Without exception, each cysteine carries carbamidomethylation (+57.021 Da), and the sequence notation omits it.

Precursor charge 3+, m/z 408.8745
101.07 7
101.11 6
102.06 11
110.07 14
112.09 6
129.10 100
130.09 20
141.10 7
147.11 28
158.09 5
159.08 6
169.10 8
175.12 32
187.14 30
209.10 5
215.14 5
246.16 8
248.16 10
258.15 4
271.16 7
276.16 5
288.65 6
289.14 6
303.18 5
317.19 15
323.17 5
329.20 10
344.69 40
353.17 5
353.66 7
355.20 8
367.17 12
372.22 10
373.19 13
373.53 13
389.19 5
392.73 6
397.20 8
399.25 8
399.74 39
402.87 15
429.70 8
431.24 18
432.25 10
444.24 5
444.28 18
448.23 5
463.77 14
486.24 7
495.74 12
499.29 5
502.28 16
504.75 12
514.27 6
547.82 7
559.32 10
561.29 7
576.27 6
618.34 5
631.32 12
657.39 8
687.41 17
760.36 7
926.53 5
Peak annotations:
175.12	y1 +R
246.16	y2 +A
317.19	y3 +A
431.24	y4 +N
502.28	y5 +A
631.32	y6 +E
760.36	y7 +E
158.09	y1-NH3
448.23	b4-NH3
288.65	b5-H2O²⁺
289.14	b5-NH3²⁺
353.17	b6-H2O²⁺
353.66	b6-NH3²⁺
101.07	a1
402.87	p-H2O³⁺
101.11	imm K
102.06	imm E
110.07	imm H
112.09	imm R-NH3
Putative peptide: QKAHEEANAAR
Reliability: almost certain, 99%
Not ruled out: none
Mods: none
Calculated monoisotopic mass: 1223.6007 Da
Precursor error: +0.8 ppm
Bonds covered: 7 of 10

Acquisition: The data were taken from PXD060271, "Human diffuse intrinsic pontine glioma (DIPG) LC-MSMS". In terms of species, the sample is from Homo sapiens. Conditions of this sample: material: cells; extract: anti-Flag immunoprecipitation. Enzymatic digestion was performed using trypsin. Spectra from Q Exactive HF, fragmentation method HCD.